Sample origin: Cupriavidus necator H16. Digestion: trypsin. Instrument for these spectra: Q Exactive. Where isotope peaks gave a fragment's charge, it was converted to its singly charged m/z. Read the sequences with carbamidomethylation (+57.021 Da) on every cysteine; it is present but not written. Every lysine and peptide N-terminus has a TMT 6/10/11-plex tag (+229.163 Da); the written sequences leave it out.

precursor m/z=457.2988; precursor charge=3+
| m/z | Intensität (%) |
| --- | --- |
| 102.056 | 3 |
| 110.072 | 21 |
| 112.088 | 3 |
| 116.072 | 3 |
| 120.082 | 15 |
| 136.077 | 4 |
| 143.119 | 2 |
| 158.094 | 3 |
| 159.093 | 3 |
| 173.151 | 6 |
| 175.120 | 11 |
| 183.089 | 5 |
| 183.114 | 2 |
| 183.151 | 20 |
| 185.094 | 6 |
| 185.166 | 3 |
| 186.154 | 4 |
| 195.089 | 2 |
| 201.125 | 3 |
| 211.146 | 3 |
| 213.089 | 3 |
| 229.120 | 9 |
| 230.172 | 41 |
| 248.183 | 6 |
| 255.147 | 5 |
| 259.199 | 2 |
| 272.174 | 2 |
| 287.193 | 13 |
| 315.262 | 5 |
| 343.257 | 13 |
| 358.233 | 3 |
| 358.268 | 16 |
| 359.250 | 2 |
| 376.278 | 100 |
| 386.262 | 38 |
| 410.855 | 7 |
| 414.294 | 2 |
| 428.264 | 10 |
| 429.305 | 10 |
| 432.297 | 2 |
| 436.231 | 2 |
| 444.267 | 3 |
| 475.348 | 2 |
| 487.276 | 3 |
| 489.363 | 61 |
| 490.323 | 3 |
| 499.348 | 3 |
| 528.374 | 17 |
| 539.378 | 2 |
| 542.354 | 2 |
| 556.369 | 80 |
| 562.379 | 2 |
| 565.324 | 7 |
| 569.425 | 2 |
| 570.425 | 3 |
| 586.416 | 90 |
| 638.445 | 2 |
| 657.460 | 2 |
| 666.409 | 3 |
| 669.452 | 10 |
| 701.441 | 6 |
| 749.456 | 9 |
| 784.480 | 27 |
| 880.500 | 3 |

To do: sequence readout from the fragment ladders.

The precursor sits at m/z 457.2988 with charge 3+, so the neutral mass is 1368.875 Da.

y-ion ladder, read starting at the C-terminus, from H2O plus a proton (19.018):
y1 376.278: +357.260 = K(+229.16)
y2 489.363: +113.085 = L/I
y3 586.416: +97.053 = P
y4 701.441: +115.025 = D
Remainder from the last y ion to MH+: 668.44 = an unresolved gap

The b ladder begins at 1.007 (a proton) and is read from the N-terminus:
b1 287.193: +286.186 = G with the terminal +229.16
b2 386.262: +99.069 = V
b4 556.369: +170.107 = perhaps A + V, or G + L/I (order unknown)
b5 669.452: +113.083 = L/I
b6 784.480: +115.028 = D
Going from the last b ion to the whole peptide (MH+ minus water): 567.39 = an unresolved gap

What the steps support is GV[gap 170.107]LDPLK; they leave the rest open. Read L as L or I.

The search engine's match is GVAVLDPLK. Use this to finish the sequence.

- AV: calculated 170.106, observed 170.107
Total: 1368.875 Da calculated, 1368.875 Da from the precursor.

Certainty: confident
Annotation: 183.151 is int(PL-CO) | 185.094 is int(DP-CO) | 201.125 is int(LD-CO) | 211.146 is int(PL) | 213.089 is int(DP) | 229.120 is int(LD) | 230.172 is cleaved tag | 259.199 is a1 | 287.193 is b1 | 358.268 is a2 | 359.250 is y1-NH3 | 376.278 is y1 | 386.262 is b2 | 429.305 is a3 | 489.363 is y2 | 528.374 is a4 | 542.354 is y8++ | 556.369 is b4 | 586.416 is y3 | 669.452 is b5 | 701.441 is y4 | 784.480 is b6